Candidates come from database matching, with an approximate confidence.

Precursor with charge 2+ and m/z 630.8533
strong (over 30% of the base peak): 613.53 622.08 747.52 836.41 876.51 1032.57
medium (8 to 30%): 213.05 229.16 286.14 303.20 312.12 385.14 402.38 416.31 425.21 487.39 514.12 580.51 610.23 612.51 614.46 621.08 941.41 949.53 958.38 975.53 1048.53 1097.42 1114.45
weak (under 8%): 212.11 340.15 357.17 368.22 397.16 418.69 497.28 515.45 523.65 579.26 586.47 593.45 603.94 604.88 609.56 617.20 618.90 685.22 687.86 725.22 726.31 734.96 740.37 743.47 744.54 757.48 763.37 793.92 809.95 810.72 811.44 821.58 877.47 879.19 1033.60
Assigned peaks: [(303.20, "y3 +GVK"), (416.31, "y4 +I"), (487.39, "y5 +A"), (747.52, "y7 +IF"), (876.51, "y8 +E"), (975.53, "y9 +V"), (1032.57, "y10 +G"), (286.14, "b3 +NNG"), (385.14, "b4 +V"), (514.12, "b5 +E"), (958.38, "b9"), (1114.45, "b11 +GV"), (212.11, "b2-NH3"), (368.22, "b4-NH3"), (497.28, "b5-NH3"), (610.23, "b6-NH3"), (757.48, "b7-NH3"), (941.41, "b9-NH3"), (357.17, "a4"), (229.16, "b2 or y2-NH3"), (622.08, "precursor-H2O++"), (877.47, "y8 M+1"), (1033.60, "y10 M+1")]
Ranked matches: {"NNGVEIFAIGVK": 0.99}
Calculated mass: 1259.6874 Da
Precursor error: +3.7 ppm
Share of listed intensity explained: 51%
Bonds covered: 8 of 11
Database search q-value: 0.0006
Neutral mass: 1259.692 Da
Order not fixed by the main ion series: I6-F7, G10-V11

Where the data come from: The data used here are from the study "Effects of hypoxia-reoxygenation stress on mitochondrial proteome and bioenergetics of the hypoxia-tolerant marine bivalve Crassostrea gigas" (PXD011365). The sample originates from Magallana gigas. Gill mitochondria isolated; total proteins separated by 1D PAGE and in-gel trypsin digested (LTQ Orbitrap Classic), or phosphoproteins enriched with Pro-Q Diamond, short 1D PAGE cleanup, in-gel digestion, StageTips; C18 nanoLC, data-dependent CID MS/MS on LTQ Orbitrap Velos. Sample details: material: gill mitochondria. The digestion used trypsin. These are CID spectra. Fragment masses are of low resolution, good to about 0.5 m/z.